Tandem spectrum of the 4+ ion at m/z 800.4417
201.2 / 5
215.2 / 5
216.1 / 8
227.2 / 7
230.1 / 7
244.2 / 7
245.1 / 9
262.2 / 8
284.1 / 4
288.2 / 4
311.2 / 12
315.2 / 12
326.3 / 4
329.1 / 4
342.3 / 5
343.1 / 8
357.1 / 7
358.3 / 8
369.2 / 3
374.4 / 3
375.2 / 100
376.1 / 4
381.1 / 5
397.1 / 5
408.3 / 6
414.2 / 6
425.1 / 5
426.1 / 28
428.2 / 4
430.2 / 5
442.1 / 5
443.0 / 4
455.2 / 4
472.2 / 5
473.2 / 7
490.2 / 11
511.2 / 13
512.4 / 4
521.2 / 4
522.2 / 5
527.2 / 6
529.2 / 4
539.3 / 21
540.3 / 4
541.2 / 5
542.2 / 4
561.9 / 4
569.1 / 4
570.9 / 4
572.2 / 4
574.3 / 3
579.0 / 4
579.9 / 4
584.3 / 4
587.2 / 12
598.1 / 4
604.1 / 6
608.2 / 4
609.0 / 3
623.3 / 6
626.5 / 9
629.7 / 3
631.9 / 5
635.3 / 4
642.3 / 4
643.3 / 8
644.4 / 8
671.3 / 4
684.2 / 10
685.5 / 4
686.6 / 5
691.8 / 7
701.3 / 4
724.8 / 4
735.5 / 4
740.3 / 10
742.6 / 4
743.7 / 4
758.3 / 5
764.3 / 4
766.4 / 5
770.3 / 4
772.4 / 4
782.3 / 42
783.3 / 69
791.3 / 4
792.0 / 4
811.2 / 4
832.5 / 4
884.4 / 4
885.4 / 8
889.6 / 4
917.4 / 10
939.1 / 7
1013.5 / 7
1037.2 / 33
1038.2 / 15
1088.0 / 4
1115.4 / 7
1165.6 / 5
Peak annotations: none made
Peptide candidates: no reliable match

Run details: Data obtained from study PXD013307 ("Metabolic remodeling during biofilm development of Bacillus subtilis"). Species: Bacillus subtilis subsp. subtilis NCIB 3610 = ATCC 6051 = DSM 10. Sample details: strain: NCIB 3610; material: pellicle biofilm cells; time: 28 h. The proteins were cleaved with trypsin. Fragmentation technique: HCD. Low-resolution MS/MS; allow 0.5 m/z on fragment masses.